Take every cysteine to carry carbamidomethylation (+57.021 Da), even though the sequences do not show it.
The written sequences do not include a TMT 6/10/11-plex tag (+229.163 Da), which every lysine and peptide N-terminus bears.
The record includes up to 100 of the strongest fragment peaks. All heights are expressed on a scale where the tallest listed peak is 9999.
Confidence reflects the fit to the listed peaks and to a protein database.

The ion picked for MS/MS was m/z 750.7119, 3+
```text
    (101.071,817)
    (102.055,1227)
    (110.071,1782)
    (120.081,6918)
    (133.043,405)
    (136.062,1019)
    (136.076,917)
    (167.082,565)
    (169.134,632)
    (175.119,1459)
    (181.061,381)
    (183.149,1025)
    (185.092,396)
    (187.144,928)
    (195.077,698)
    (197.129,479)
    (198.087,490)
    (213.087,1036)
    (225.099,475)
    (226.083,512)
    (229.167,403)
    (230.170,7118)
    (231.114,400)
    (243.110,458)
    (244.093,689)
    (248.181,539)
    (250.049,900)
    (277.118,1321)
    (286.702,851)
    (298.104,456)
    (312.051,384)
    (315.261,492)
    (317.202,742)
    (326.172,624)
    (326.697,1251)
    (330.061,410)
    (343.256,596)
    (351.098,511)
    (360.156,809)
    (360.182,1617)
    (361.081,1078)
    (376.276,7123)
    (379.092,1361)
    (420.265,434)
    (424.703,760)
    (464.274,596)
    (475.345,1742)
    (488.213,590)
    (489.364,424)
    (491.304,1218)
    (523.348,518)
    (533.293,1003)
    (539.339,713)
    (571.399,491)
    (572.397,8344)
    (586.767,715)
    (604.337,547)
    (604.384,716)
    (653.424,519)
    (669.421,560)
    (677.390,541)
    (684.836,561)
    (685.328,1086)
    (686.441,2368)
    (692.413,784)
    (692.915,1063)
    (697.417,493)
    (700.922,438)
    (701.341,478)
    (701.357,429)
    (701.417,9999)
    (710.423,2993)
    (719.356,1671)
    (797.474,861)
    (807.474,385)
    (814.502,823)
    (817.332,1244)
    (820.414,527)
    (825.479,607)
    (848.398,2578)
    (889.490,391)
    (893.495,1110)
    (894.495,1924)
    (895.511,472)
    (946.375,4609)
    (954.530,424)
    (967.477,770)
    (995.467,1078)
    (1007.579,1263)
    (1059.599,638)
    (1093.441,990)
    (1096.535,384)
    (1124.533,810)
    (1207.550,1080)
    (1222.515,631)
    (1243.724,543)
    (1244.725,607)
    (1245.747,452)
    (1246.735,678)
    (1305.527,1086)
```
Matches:
* SFS(+79.97)ADEFETLQNPVK	0.99
Elemental formula: C92[13C]8H155N20[15N]2O34P; Calculated monoisotopic mass: 2249.1023 Da; Intensity explained: 45%; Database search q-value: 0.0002; Species: Rattus norvegicus
Annotated peaks: y1 +K at 376.276; y2 +V at 475.345; y3 +P at 572.397; y3++ at 286.702; y4 +N at 686.441; y5 +Q at 814.502; b1 +S at 317.202; b2 +F at 464.274; b5 +S(+79.97)AD at 817.332; b6 +E at 946.375; b7 +F at 1093.441; y4-NH3 at 669.421; y5-NH3 at 797.474; b3-H3PO4 at 533.293; b5-H3PO4 at 719.356; b6-H3PO4 at 848.398; b7-H3PO4 at 995.467; b9-H2O at 1305.527; imm. Q at 101.071; imm. E at 102.055; imm. F at 120.081; cleaved tag at 230.170

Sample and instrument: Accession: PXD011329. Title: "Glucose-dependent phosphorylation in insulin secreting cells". Species sampled: Rattus norvegicus. Conditions of this sample: strain: INS-1E; material: cell lysate; medium: Krebs-Ringer bicarbonate HEPES buffer; extract: TiO2 phosphopeptide-enriched; multiplexed conditions: high glucose 16.7 mM and low glucose 2.5 mM at 5, 30 and 60 min. The proteins had been digested by trypsin. The mass spectrometer was LTQ Orbitrap Elite.